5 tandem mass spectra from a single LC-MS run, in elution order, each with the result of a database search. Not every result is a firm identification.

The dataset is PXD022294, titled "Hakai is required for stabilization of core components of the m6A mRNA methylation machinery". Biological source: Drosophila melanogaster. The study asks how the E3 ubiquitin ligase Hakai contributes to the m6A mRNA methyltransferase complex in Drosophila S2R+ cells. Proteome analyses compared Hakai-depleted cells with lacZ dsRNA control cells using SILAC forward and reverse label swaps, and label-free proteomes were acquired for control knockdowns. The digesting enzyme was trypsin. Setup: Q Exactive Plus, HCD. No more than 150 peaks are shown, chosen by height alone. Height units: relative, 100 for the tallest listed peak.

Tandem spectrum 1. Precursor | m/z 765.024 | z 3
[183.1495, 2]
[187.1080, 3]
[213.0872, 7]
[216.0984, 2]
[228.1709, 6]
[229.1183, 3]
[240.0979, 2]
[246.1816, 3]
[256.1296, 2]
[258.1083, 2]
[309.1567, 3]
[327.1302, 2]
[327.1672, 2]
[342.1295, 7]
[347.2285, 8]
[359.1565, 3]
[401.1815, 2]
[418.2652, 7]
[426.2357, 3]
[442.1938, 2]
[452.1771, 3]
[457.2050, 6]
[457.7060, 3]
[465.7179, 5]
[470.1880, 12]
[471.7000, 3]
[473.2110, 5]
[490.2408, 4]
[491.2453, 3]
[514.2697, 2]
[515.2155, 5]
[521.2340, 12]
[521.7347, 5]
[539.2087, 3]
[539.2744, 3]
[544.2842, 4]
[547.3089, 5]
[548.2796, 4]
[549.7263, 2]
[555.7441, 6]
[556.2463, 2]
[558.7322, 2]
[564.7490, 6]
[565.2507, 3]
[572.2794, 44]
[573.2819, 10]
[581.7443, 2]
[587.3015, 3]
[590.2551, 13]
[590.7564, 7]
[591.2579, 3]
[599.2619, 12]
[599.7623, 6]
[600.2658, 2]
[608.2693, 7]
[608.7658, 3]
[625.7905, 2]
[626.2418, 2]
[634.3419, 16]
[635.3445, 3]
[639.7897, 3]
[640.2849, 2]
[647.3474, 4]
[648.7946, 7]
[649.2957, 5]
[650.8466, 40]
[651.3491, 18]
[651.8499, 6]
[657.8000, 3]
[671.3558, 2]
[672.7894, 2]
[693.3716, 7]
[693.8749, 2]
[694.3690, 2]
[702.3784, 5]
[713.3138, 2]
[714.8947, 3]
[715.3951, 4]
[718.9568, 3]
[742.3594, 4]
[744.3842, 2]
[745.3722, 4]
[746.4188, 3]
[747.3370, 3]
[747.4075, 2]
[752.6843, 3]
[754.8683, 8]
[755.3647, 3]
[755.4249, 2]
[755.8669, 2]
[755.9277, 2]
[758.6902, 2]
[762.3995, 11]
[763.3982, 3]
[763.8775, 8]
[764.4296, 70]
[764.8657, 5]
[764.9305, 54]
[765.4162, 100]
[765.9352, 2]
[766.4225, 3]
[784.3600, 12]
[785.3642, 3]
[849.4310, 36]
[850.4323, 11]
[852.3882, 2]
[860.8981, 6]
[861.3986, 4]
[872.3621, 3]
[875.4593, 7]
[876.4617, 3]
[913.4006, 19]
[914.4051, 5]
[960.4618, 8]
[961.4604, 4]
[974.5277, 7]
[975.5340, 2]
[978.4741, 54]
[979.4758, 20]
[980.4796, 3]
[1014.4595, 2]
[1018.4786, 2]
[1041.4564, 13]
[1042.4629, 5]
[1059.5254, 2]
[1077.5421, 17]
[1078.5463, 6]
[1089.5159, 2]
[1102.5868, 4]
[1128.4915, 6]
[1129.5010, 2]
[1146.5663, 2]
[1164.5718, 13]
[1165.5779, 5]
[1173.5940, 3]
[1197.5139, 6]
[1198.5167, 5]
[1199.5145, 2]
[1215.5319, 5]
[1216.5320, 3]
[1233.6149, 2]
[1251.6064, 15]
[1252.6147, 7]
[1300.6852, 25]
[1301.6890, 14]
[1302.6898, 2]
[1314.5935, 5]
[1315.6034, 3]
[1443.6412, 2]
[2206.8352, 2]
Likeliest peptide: SNRDVPDEQSSVESQSEATVK picked at isotope +1, 99%
Intensity explained: 51%
Observed mass: 2292.050 Da (M+1 peak)
Marked peaks: y(2) = 246.1816, y(3) = 347.2285, y(4) = 418.2652, y(5) = 547.3089, y(6) = 634.3419, y(7) = 762.3995, y(8) = 849.4310, y(9) = 978.4741, y(10) = 1077.5421, y(10)++ = 539.2744, y(11) = 1164.5718, y(12) = 1251.6064, y(16)++ = 860.8981, b(4) = 473.2110, b(5) = 572.2794, b(7) = 784.3600, b(8) = 913.4006, b(8)++ = 457.2050, b(9) = 1041.4564, b(9)++ = 521.2340, b(10) = 1128.4915, b(10)++ = 564.7490, b(11) = 1215.5319, b(11)++ = 608.2693, b(12) = 1314.5935, b(12)++ = 657.8000, b(13) = 1443.6412, y(2)-H2O = 228.1709, y(7)-H2O = 744.3842, y(7)-NH3 = 745.3722, y(9)-H2O = 960.4618, y(10)-H2O = 1059.5254, y(11)-H2O = 1146.5663, y(16)-NH3++ = 852.3882, b(10)-H2O++ = 555.7441, b(11)-H2O = 1197.5139, b(11)-H2O++ = 599.2619, b(12)-H2O++ = 648.7946, b(13)-H2O++ = 713.3138, a(5) = 544.2842, p-H2O+++ = 758.6902, int(SV) = 187.1080, int(PD) = 213.0872, int(QS) = 216.0984, int(VE) = 229.1183, int(EQ-H2O) = 240.0979, int(EQ) = 258.1083, int(PDE) = 342.1295, int(PDEQ) = 470.1880, b(8)++ 13C = 457.7060, b(9)++ 13C = 521.7347, b(10)-H2O++ 13C = 556.2463, b(10)++ 13C = 565.2507, b(5) 13C = 573.2819, b(11)-H2O++ 13C = 599.7623, b(11)-H2O++ 13C2 = 600.2658, b(11)++ 13C = 608.7658, y(6) 13C = 635.3445, b(12)-H2O++ 13C = 649.2957, y(7) 13C = 763.3982, b(7) 13C = 785.3642, y(8) 13C = 850.4323, y(16)++ 13C = 861.3986, b(8) 13C = 914.4051, y(9)-H2O 13C = 961.4604, y(9) 13C = 979.4758, y(9) 13C2 = 980.4796, b(9) 13C = 1042.4629, y(10) 13C = 1078.5463, b(10) 13C = 1129.5010, y(11) 13C = 1165.5779, b(11)-H2O 13C = 1198.5167, b(11)-H2O 13C2 = 1199.5145, b(11) 13C = 1216.5320, y(12) 13C = 1252.6147, b(12) 13C = 1315.6034

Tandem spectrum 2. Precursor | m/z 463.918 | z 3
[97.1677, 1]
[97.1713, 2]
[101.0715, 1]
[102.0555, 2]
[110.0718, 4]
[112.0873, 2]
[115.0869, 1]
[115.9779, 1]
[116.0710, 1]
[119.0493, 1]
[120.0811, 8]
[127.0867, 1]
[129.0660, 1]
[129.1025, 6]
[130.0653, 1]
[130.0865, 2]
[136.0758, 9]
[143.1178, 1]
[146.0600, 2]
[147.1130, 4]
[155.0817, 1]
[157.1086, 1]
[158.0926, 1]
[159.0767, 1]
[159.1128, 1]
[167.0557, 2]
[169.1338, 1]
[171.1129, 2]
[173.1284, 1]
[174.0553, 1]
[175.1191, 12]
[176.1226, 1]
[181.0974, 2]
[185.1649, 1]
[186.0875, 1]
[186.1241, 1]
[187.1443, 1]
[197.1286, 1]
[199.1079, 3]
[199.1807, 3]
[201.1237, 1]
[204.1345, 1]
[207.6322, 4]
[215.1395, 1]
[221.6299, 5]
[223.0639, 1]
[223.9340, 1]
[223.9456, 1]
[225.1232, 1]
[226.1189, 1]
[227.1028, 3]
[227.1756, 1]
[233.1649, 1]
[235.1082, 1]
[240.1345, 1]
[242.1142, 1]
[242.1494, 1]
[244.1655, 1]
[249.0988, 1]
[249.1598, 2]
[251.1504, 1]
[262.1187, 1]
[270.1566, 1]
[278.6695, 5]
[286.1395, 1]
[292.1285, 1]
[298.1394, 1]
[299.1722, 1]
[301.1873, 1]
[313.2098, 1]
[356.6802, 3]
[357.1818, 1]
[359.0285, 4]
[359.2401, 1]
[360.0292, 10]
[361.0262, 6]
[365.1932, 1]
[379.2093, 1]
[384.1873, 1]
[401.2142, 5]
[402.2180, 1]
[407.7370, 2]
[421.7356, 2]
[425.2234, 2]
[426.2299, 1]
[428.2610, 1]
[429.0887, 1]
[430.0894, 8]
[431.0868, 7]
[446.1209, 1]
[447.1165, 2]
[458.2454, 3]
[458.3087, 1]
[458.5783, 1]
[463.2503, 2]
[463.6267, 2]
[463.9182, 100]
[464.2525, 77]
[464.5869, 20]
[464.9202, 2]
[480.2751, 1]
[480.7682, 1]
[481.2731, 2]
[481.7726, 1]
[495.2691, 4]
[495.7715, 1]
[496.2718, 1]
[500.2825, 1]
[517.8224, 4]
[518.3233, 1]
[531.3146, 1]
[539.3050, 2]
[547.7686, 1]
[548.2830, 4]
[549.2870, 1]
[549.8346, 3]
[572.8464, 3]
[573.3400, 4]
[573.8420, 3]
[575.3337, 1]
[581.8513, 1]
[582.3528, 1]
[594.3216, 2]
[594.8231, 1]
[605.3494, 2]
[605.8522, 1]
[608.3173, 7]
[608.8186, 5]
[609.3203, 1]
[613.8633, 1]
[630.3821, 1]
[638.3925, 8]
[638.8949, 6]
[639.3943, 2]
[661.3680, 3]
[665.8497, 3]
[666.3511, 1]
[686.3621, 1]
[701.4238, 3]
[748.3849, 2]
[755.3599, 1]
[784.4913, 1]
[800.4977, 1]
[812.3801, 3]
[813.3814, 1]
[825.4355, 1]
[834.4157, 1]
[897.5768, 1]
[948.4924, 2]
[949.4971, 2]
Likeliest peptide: RREPW[Trp->Kynurenin]LFPER, 90%
Intensity explained: 57%
Protein: Glucosidase II subunit alpha (GCS2alpha, Q7KMM4)
Observed mass: 1388.732 Da
Marked peaks: y(1) = 175.1191, y(3) = 401.2142, y(4) = 548.2830, y(5) = 661.3680, y(7) = 948.4924, b(2) = 313.2098, b(2)++ = 157.1086, b(3)++ = 221.6299, b(4) = 539.3050, b(4)++ = 270.1566, b(5)++ = 365.1932, b(6)++ = 421.7356, b(7)++ = 495.2691, b(9)++ = 608.3173, y(1)-NH3 = 158.0926, y(3)-NH3 = 384.1873, y(6)-NH3 = 834.4157, b(3)-NH3 = 425.2234, b(5)-NH3++ = 356.6802, b(6)-NH3 = 825.4355, p-NH3+++ = 458.2454, p+++ = 463.9182, immonium E = 102.0555, immonium R-NH3 = 112.0873, immonium F = 120.0811, y(1) 13C = 176.1226, b(5)-NH3++ 13C = 357.1818, y(3) 13C = 402.2180, b(3)-NH3 13C = 426.2299, p-NH3+++ 13C = 458.5783, p+++ 13C = 464.2525, p+++ 13C2 = 464.5869, p+++ 13C3 = 464.9202, b(7)++ 13C = 495.7715, b(7)++ 13C2 = 496.2718, y(4) 13C = 549.2870, b(9)++ 13C = 608.8186, b(9)++ 13C2 = 609.3203, y(7) 13C = 949.4971

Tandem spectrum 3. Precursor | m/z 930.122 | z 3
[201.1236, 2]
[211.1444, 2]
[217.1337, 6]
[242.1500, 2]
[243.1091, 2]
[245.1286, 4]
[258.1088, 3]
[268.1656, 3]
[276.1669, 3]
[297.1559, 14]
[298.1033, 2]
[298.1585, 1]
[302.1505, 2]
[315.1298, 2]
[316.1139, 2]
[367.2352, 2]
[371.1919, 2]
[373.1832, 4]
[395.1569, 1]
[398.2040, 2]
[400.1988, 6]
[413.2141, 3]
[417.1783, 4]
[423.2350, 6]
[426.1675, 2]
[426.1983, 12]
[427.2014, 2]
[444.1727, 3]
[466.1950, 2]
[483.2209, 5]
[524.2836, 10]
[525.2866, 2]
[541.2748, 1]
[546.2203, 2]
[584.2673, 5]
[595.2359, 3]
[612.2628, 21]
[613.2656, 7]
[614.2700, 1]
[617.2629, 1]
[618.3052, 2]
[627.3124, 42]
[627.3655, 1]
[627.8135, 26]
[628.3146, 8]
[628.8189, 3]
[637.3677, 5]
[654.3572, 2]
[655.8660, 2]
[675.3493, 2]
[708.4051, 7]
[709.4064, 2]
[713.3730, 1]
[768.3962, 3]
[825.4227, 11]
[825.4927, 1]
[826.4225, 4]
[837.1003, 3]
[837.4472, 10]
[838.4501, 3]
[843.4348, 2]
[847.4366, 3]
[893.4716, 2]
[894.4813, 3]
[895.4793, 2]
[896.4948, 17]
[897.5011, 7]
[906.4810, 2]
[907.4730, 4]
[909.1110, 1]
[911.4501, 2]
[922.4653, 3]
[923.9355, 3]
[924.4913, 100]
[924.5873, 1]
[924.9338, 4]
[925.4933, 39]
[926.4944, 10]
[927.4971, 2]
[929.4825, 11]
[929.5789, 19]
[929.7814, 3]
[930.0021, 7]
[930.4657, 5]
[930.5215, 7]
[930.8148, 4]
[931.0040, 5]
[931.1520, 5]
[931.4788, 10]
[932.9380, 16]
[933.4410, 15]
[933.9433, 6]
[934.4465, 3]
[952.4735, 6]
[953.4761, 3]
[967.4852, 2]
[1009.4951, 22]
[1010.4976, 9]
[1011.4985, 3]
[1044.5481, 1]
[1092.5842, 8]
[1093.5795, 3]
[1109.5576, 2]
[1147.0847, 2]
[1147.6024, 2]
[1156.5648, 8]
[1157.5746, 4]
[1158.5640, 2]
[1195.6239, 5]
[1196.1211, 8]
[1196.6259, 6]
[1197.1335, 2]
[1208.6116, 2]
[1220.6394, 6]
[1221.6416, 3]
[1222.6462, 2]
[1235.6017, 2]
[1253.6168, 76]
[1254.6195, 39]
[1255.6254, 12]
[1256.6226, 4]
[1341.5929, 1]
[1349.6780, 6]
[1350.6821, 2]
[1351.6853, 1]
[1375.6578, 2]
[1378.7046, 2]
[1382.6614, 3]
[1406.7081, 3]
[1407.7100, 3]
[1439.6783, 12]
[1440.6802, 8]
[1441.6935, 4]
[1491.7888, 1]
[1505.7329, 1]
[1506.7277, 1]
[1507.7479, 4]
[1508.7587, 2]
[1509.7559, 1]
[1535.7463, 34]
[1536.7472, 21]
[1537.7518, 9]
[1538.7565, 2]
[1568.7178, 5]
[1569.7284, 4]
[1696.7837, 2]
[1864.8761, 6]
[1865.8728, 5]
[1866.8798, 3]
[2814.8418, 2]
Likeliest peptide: [Acetyl]-SSRPALNGVPAQEGEPFGDEALTFTR, 80%
Observed mass: 2787.344 Da
Marked peaks: y(2) = 276.1669, y(3) = 423.2350, y(4) = 524.2836, y(5) = 637.3677, y(6) = 708.4051, y(7) = 837.4472, y(8) = 952.4735, y(9) = 1009.4951, y(10) = 1156.5648, y(11) = 1253.6168, y(11)++ = 627.3124, y(12) = 1382.6614, y(13) = 1439.6783, y(14) = 1568.7178, y(15) = 1696.7837, y(17) = 1864.8761, y(17)++ = 932.9380, b(3) = 373.1832, b(5) = 541.2748, b(6) = 654.3572, b(7) = 768.3962, b(8) = 825.4227, b(8)++ = 413.2141, b(9) = 924.4913, b(11) = 1092.5842, b(12) = 1220.6394, b(13) = 1349.6780, b(13)++ = 675.3493, b(14) = 1406.7081, b(15) = 1535.7463, y(11)-H2O = 1235.6017, y(11)-H2O++ = 618.3052, y(17)-H2O++ = 923.9355, b(9)-H2O = 906.4810, a(9) = 896.4948, a(14) = 1378.7046, a(15) = 1507.7479, int(PF-CO) = 217.1337, int(PF) = 245.1286, int(QE) = 258.1088, int(VPA) = 268.1656, int(PAQ) = 297.1559, int(EGE-H2O) = 298.1033, int(PFG) = 302.1505, int(QEG) = 315.1298, int(EGE) = 316.1139, int(PFGD) = 417.1783, int(PAQE) = 426.1983, int(QEGE) = 444.1727, int(PAQEG) = 483.2209, int(PFGDE) = 546.2203, int(PAQEGE) = 612.2628, int(PAQ) 13C = 298.1585, int(PAQE) 13C = 427.2014, y(4) 13C = 525.2866, int(PAQEGE) 13C = 613.2656, int(PAQEGE) 13C2 = 614.2700, y(11)++ 13C = 627.8135, y(11)++ 13C2 = 628.3146, y(11)++ 13C3 = 628.8189, y(6) 13C = 709.4064, b(8) 13C = 826.4225, y(7) 13C = 838.4501, a(9) 13C = 897.5011, b(9) 13C = 925.4933, b(9) 13C2 = 926.4944, b(9) 13C3 = 927.4971, y(17)++ 13C = 933.4410, y(17)++ 13C2 = 933.9433, y(17)++ 13C3 = 934.4465, y(8) 13C = 953.4761, y(9) 13C = 1010.4976, y(9) 13C2 = 1011.4985, b(11) 13C = 1093.5795, y(10) 13C = 1157.5746, b(12) 13C = 1221.6416, b(12) 13C2 = 1222.6462, y(11) 13C = 1254.6195, y(11) 13C2 = 1255.6254, y(11) 13C3 = 1256.6226, b(13) 13C = 1350.6821, b(13) 13C2 = 1351.6853, b(14) 13C = 1407.7100, y(13) 13C = 1440.6802, y(13) 13C2 = 1441.6935, a(15) 13C = 1508.7587, a(15) 13C2 = 1509.7559, b(15) 13C = 1536.7472, b(15) 13C2 = 1537.7518, b(15) 13C3 = 1538.7565, y(14) 13C = 1569.7284, y(17) 13C = 1865.8728, y(17) 13C2 = 1866.8798

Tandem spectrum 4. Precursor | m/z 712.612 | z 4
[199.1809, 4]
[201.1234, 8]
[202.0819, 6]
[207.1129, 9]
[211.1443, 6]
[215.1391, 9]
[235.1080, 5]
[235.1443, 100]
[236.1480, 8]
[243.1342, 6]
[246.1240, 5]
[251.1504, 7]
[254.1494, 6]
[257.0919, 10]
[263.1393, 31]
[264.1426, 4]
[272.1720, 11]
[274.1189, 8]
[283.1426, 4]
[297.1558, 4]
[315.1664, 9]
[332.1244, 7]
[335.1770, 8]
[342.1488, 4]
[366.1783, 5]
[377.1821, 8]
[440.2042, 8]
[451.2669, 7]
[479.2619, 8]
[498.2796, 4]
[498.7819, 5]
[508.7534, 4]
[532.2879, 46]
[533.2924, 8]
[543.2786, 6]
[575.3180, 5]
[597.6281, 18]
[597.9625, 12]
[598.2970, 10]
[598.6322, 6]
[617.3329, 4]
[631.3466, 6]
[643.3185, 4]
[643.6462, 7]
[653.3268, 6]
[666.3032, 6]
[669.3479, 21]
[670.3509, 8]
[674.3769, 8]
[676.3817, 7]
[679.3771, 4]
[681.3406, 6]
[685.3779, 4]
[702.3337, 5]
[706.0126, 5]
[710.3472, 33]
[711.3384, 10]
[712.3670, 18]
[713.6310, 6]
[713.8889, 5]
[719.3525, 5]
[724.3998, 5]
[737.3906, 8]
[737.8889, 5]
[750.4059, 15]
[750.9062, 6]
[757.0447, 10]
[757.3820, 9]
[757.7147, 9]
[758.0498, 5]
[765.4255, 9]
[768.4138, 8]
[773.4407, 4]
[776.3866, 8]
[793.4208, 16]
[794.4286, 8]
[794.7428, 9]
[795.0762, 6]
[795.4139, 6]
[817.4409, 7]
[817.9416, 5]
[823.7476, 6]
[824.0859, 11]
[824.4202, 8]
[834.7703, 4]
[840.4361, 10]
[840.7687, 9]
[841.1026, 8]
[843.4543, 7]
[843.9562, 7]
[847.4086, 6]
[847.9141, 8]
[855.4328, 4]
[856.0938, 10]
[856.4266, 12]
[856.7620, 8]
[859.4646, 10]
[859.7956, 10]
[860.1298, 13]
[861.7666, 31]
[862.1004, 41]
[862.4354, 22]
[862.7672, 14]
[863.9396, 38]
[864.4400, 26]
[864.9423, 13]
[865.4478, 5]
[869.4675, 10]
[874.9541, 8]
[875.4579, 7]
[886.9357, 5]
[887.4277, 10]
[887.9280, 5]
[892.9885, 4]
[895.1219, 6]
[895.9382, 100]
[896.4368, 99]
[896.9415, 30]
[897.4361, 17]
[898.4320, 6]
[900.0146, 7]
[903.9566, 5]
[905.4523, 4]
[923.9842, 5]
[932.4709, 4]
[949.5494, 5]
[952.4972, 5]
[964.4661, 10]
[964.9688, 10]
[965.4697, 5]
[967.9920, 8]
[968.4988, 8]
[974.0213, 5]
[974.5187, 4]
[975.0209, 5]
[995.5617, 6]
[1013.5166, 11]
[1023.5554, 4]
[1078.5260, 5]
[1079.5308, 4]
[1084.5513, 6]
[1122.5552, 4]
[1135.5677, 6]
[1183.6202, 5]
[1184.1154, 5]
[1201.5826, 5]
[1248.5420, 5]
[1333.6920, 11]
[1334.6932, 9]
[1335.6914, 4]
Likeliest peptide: YVNSLLDLHPPTFFNAM[Oxidation]TVHPYPR picked at isotope +2, 99%
Intensity explained: 62%
Protein: TATA box-binding protein-associated factor RNA polymerase I subunit B (TAF1B, Q9VH20)
Observed mass: 2846.419 Da (M+2 peak)
Marked peaks: y(2) = 272.1720, y(4) = 532.2879, y(5) = 669.3479, y(5)++ = 335.1770, y(6) = 768.4138, y(7) = 869.4675, y(8)++ = 508.7534, y(10) = 1201.5826, y(14)++ = 847.4086, y(15)++ = 895.9382, y(15)+++ = 597.6281, y(16)++ = 964.4661, y(16)+++ = 643.3185, y(18)++ = 1078.5260, y(18)+++ = 719.3525, y(19)+++ = 757.0447, y(20)+++ = 794.7428, y(21)+++ = 823.7476, y(22)+++ = 861.7666, b(2) = 263.1393, b(3) = 377.1821, y(8)-CH4SO = 952.4972, y(15)-CH4SO++ = 863.9396, y(15)-H2O++ = 886.9357, y(15)-NH3++ = 887.4277, y(16)-CH4SO++ = 932.4709, b(12)-NH3 = 1333.6920, a(2) = 235.1443, int(SL) = 201.1234, int(NS) = 202.0819, int(LH) = 251.1504, int(NSL-H2O) = 297.1558, int(NSL) = 315.1664, int(DLH) = 366.1783, int(LDLH) = 479.2619, a(2) 13C = 236.1480, b(2) 13C = 264.1426, y(4) 13C = 533.2924, y(15)+++ 13C = 597.9625, y(15)+++ 13C2 = 598.2970, y(15)+++ 13C3 = 598.6322, y(5) 13C = 670.3509, y(19)+++ 13C = 757.3820, y(19)+++ 13C2 = 757.7147, y(19)+++ 13C3 = 758.0498, y(20)+++ 13C = 795.0762, y(20)+++ 13C2 = 795.4139, y(21)+++ 13C = 824.0859, y(21)+++ 13C2 = 824.4202, y(14)++ 13C = 847.9141, y(22)+++ 13C = 862.1004, y(22)+++ 13C2 = 862.4354, y(22)+++ 13C3 = 862.7672, y(15)-CH4SO++ 13C = 864.4400, y(15)-CH4SO++ 13C2 = 864.9423, y(15)-CH4SO++ 13C3 = 865.4478, y(15)-NH3++ 13C = 887.9280, y(15)++ 13C = 896.4368, y(15)++ 13C2 = 896.9415, y(15)++ 13C3 = 897.4361, y(16)++ 13C = 964.9688, y(16)++ 13C2 = 965.4697, b(12)-NH3 13C = 1334.6932, b(12)-NH3 13C2 = 1335.6914

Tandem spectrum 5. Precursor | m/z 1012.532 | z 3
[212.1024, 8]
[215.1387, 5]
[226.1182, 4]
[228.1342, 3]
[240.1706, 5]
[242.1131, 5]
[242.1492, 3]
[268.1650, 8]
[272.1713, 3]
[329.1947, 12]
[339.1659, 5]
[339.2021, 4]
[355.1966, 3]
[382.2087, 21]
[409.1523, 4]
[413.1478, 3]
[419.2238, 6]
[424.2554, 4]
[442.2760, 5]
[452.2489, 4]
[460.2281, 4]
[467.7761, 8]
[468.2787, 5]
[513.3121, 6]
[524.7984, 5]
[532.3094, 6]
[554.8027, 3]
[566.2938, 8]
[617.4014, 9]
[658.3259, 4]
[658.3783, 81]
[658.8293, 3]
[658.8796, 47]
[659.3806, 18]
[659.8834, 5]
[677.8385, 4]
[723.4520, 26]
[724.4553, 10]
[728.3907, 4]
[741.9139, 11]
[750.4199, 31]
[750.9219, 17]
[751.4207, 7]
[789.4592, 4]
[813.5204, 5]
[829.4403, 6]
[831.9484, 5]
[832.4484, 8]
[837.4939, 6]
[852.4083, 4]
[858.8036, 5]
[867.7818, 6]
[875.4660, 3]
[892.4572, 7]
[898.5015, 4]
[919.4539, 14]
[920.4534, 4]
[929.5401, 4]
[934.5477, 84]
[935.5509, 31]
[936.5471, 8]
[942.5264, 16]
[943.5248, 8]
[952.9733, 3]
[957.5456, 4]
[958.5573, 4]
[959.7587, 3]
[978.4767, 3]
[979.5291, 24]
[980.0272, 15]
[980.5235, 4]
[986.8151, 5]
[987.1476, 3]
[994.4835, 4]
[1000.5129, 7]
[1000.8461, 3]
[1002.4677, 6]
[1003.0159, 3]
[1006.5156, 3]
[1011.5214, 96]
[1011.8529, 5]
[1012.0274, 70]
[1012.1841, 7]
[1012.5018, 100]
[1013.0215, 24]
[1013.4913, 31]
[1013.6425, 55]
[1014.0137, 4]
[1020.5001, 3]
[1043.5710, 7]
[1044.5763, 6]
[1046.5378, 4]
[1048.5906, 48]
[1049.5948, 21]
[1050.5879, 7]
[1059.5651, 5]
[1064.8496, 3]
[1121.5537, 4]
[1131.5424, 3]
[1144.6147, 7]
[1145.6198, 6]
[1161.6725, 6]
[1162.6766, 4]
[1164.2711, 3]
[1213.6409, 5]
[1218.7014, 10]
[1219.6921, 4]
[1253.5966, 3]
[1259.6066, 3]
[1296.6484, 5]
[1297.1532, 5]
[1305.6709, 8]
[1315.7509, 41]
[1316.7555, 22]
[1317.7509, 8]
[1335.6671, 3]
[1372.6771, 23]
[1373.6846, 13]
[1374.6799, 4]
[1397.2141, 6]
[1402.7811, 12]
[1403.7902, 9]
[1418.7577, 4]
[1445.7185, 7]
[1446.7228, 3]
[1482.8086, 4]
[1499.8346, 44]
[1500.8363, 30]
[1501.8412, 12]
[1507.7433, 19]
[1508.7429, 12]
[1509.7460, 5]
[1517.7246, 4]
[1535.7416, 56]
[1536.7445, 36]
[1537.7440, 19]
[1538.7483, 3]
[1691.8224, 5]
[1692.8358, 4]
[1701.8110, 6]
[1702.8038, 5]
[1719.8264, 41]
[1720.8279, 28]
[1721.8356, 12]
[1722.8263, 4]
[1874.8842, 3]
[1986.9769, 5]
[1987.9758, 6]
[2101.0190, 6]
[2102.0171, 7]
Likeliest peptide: TLEDRLTITTC[Nethylmaleimide]YPSPGINPNPIALGPR picked at isotope +1, 99%
Intensity explained: 63%
Protein: Breast carcinoma-amplified sequence 3 homolog (rudhira, Q8SY41)
Observed mass: 3034.574 Da (M+1 peak)
Marked peaks: y(2) = 272.1713, y(3) = 329.1947, y(4) = 442.2760, y(5) = 513.3121, y(7) = 723.4520, y(8) = 837.4939, y(9) = 934.5477, y(9)++ = 467.7761, y(10) = 1048.5906, y(10)++ = 524.7984, y(11) = 1161.6725, y(12) = 1218.7014, y(13) = 1315.7509, y(13)++ = 658.3783, y(14) = 1402.7811, y(15) = 1499.8346, y(15)++ = 750.4199, y(16)++ = 831.9484, b(2) = 215.1387, b(6) = 728.3907, b(7) = 829.4403, b(8) = 942.5264, b(9) = 1043.5710, b(10) = 1144.6147, b(11) = 1372.6771, b(12) = 1535.7416, b(14) = 1719.8264, b(17) = 1986.9769, b(18) = 2101.0190, y(15)-NH3 = 1482.8086, y(15)-NH3++ = 741.9139, b(11)-H2O++ = 677.8385, b(12)-H2O = 1517.7246, b(14)-H2O = 1701.8110, a(12) = 1507.7433, a(14) = 1691.8224, p-NH3+++ = 1006.5156, int(NP) = 212.1024, int(IN) = 228.1342, int(SPG) = 242.1131, int(ALG) = 242.1492, int(PGI) = 268.1650, int(PSPG) = 339.1659, int(ALGP) = 339.2021, int(SPGI) = 355.1966, int(PGIN) = 382.2087, int(PSPGI) = 452.2489, int(PSPGIN) = 566.2938, y(9)++ 13C = 468.2787, y(13)++ 13C = 658.8796, y(13)++ 13C2 = 659.3806, y(13)++ 13C3 = 659.8834, y(7) 13C = 724.4553, y(15)++ 13C = 750.9219, y(15)++ 13C2 = 751.4207, y(16)++ 13C = 832.4484, y(9) 13C = 935.5509, y(9) 13C2 = 936.5471, b(8) 13C = 943.5248, b(9) 13C = 1044.5763, y(10) 13C = 1049.5948, b(10) 13C = 1145.6198, y(11) 13C = 1162.6766, y(13) 13C = 1316.7555, y(13) 13C2 = 1317.7509, b(11) 13C = 1373.6846, b(11) 13C2 = 1374.6799, y(14) 13C = 1403.7902, y(15) 13C = 1500.8363, y(15) 13C2 = 1501.8412, a(12) 13C = 1508.7429, a(12) 13C2 = 1509.7460, b(12) 13C = 1536.7445, b(12) 13C2 = 1537.7440, b(12) 13C3 = 1538.7483, a(14) 13C = 1692.8358, b(14)-H2O 13C = 1702.8038, b(14) 13C = 1720.8279, b(14) 13C2 = 1721.8356, b(14) 13C3 = 1722.8263, b(17) 13C = 1987.9758, b(18) 13C = 2102.0171